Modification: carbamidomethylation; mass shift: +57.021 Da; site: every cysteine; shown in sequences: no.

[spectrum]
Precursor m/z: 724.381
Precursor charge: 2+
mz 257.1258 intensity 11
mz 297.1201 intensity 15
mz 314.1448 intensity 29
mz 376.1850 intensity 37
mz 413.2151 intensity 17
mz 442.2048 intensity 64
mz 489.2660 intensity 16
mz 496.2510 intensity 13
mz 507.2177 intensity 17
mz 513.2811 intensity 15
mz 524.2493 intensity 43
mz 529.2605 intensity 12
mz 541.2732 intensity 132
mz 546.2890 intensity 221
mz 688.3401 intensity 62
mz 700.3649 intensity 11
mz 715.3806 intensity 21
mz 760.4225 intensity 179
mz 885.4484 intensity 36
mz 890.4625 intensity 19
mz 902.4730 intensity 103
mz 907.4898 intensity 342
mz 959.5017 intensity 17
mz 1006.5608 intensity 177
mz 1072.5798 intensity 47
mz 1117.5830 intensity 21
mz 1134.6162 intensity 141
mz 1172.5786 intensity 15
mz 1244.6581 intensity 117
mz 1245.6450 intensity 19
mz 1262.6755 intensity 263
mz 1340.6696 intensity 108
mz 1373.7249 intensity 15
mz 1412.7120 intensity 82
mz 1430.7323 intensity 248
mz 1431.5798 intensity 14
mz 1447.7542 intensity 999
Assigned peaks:
ion	m/z
y3 +NDK	376.1850
y4 +L	489.2660
y5 +G	546.2890
y6 +K[hydroxyisobutyryl]	760.4225
y7 +F	907.4898
y8 +V	1006.5608
y9 +Q	1134.6162
y10 +Q	1262.6755
b3 +GQQ	314.1448
b4 +Q	442.2048
b5 +V	541.2732
b6 +F	688.3401
b7 +K[hydroxyisobutyryl]	902.4730
b8 +G	959.5017
b9 +L	1072.5798
y5-NH3	529.2605
y7-NH3	890.4625
y9-NH3	1117.5830
y10-H2O	1244.6581
y10-NH3	1245.6450
b3-NH3	297.1201
b5-NH3	524.2493
b7-NH3	885.4484
a5	513.2811
p-H2O^2	715.3806
p	1447.7542
internal QQ	257.1258
Top hit: GQQQVFK[hydroxyisobutyryl]GLNDK
Est. probability: 0.90
Alternative assignments: nothing close
Modified residues: hydroxyisobutyrylation on K7 | Chemical formula: C63H102N18O21 | Theoretical neutral mass: 1446.7467 Da | Share of listed intensity explained: 85% | Cleavages seen: 8 of 11 | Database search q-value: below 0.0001 | Neutral mass: 1446.747 Da | Order not fixed by the main ion series: G1-Q2, N10-K12

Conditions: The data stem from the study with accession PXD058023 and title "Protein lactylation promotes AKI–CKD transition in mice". Sample species: Mus musculus. Experimental condition: material: kidney. Proteolysis was carried out with trypsin. Instrument = timsTOF Pro. Fragments with a clear isotope pattern were recalculated as singly charged ions.